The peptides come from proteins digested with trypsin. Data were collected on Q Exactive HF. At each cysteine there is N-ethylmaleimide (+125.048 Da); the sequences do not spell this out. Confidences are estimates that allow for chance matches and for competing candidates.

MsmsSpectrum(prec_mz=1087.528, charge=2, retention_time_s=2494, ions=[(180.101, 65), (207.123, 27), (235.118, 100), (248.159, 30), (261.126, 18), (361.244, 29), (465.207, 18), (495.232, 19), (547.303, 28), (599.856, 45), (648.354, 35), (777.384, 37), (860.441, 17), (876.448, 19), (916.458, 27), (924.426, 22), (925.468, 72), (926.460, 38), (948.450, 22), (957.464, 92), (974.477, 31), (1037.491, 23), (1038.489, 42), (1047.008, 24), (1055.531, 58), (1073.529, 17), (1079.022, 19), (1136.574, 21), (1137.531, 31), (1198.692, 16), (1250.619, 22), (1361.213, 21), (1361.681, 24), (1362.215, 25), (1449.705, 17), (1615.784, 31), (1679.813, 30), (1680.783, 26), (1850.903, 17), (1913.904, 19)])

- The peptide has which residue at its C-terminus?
  K, that is, lysine.

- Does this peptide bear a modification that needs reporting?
  Affirmative: oxidation on M2 and oxidation on M12.

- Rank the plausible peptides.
  1. IM[+15.9949]PHTEAQIVNM[+15.9949]ETGELTK 0.99

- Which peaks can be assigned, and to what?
  - 235.118: internal-PH
- 957.464: y17²⁺
- 925.468: y17-CH4SO²⁺
- 1055.531: precursor-CH4SO²⁺
- 1038.489: y9
- 777.384: y7
- 648.354: y6
- 974.477: y9-CH4SO
- 1137.531: y10
- 1679.813: y15
- 248.159: y2
- 361.244: y3
- 547.303: y5
- 207.123: internal-PH-CO
- 1361.681: y12-NH3
- 1037.491: b9
- 1250.619: b11
- 948.450: y17-H2O²⁺
- 924.426: b8
- 1136.574: b10
- 1079.022: precursor-NH3²⁺
- 495.232: b4
- 1913.904: y17
- 465.207: internal-PHTE
- 261.126: b2
- 1449.705: y13

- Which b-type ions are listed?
  b2, b4, b8, b9, b10 and b11.